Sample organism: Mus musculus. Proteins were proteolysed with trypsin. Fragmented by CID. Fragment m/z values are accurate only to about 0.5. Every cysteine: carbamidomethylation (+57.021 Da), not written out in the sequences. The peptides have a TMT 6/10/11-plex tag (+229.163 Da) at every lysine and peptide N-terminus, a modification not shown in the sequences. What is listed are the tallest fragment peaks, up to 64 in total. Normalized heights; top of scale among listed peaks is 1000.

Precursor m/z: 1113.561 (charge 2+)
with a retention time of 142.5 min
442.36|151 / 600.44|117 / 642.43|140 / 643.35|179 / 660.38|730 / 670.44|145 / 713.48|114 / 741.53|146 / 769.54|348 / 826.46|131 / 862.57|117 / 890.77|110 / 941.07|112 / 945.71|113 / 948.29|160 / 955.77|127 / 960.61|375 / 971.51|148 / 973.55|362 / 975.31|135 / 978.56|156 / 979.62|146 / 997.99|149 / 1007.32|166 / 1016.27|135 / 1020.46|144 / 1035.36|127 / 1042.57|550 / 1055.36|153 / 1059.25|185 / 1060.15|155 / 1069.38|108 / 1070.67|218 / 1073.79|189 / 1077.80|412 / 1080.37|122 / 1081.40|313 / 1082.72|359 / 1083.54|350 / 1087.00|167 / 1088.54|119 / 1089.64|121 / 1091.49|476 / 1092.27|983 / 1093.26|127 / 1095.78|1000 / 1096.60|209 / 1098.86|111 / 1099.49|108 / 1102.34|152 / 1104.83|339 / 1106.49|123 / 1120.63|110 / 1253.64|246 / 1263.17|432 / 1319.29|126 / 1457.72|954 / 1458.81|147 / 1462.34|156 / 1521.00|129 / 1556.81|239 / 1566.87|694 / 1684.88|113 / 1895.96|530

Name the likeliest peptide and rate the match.
TPNQVGFFPFSDQVGNSR [99%]

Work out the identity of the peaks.
m/z 660.38: y(6)
m/z 862.57: y(8)
m/z 1106.49: y(10)
m/z 1253.64: y(11)
m/z 1457.72: y(13)
m/z 1556.81: y(14)
m/z 1684.88: y(15)
m/z 1895.96: y(17)
m/z 670.44: b(4)
m/z 769.54: b(5)
m/z 826.46: b(6)
m/z 973.55: b(7)
m/z 1120.63: b(8)
m/z 1566.87: b(12)
m/z 643.35: y(6)-NH3
m/z 1088.54: y(10)-H2O
m/z 642.43: a(4)
m/z 741.53: a(5)
m/z 1104.83: p-H2O^2
m/z 1458.81: y(13) isotope

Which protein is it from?
AHNAK nucleoprotein 2 (Ahnak2, A0A7N9VR94), residues 2537 to 2554.

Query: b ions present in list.
b4, b5, b6, b7, b8 and b12.